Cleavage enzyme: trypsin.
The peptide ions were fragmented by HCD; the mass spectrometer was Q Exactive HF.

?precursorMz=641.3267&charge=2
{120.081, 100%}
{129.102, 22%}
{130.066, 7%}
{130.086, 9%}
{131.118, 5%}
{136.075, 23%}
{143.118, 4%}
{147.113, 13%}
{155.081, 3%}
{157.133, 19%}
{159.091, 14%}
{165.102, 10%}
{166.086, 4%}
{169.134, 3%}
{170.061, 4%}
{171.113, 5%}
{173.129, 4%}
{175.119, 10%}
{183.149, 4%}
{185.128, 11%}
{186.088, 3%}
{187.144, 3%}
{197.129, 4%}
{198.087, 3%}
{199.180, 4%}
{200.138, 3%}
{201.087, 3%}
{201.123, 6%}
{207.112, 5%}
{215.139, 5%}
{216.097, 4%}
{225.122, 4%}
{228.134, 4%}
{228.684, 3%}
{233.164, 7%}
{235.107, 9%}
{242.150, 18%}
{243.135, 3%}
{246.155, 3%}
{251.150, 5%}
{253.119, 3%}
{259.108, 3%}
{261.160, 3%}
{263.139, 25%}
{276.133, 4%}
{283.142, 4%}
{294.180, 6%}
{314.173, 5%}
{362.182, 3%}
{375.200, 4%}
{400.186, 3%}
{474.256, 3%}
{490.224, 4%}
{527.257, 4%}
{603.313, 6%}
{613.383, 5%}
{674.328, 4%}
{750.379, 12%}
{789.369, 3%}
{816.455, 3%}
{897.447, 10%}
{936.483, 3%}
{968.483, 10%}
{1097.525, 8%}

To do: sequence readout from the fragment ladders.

Precursor record: m/z 641.3267 | charge 2+ | neutral mass 1280.639 Da.

y series, reading in from the C-terminus, initial value water plus a proton (19.018):
y1 175.119: +156.101 = R
y2 246.155: +71.036 = A
y3 375.200: +129.045 = E
y4 490.224: +115.024 = D
y5 603.313: +113.089 = L/I
y6 750.379: +147.066 = F
y7 897.447: +147.068 = F
y8 968.483: +71.036 = A
y9 1097.525: +129.042 = E
MH+ - last y ion: 184.12 = a gap that could be A + L/I

b series from the N-terminal end, starting value H+ (1.007):
b2 185.128: +184.121 = a gap that could be A + L/I
b3 314.173: +129.045 = E

So far the sequence reads <184.121>EAFFLDEAR, with masses in place of the unread parts. Read L as L or I.

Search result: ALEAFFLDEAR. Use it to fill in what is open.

AL accounts for the 184.121 gap (calc. 184.121).
The peptide's calculated mass is 1280.640 Da.

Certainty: firm, 99%
Fragment ions:
imm F 120.081
a2 157.133
y1 175.119
b2 185.128
y2 246.155
b3 314.173
y3 375.200
y4 490.224
y5 603.313
y6 750.379
y7 897.447
y8 968.483
y9 1097.525